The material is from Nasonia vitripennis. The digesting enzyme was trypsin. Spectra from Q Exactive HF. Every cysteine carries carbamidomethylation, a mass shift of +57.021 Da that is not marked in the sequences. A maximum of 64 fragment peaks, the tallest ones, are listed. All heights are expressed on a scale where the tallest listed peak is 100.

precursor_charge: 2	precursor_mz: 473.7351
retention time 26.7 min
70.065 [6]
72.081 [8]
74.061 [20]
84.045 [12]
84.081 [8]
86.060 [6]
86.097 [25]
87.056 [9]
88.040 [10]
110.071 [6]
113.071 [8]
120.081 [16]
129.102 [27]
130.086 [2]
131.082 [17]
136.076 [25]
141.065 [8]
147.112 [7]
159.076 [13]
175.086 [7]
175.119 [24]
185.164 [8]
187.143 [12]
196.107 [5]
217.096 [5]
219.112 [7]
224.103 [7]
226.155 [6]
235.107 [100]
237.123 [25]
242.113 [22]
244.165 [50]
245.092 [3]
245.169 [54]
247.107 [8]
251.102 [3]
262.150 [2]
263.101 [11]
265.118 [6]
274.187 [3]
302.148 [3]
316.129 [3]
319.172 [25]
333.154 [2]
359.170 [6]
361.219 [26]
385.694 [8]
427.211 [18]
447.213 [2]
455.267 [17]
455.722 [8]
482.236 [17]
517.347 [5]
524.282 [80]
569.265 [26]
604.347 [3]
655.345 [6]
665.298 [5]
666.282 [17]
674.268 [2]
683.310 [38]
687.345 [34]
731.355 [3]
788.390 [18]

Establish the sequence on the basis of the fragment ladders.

Precursor (2+) at m/z 473.7351: neutral mass 945.456 Da.

For the y series, read from the C-terminus and start from water plus a proton (19.018):
y1 175.119: +156.101 = R
y2 274.187: +99.068 = V
y3 361.219: +87.032 = S
y4 524.282: +163.063 = Y
y5 687.345: +163.063 = Y
y6 788.390: +101.045 = T
Spacing between the final y ion and MH+: 158.07 = a gap, perhaps A + S, or G + T

These singly charged ions give only part of the sequence: [158.07 Da]TYYSVR.

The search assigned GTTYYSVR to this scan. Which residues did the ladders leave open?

158.07: GT, 158.069 by calculation
Total: 945.456 Da calculated, 945.456 Da from the precursor.

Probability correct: 99%
Fragment assignments: {"immonium V": 72.081, "immonium T": 74.061, "a2": 131.082, "immonium Y": 136.076, "b2-H2O": 141.065, "b2": 159.076, "y1": 175.119, "b3-H2O": 242.113, "y2": 274.187, "y3": 361.219, "y6-H2O^2+": 385.694, "y4": 524.282, "y5": 687.345, "y6": 788.390}
Another precursor seems to contribute: DFNSYGSR/2 at m/z 473.21, with y2 262.150, b2 263.101, y3 319.172, y4 482.236, y5 569.265, y6 683.310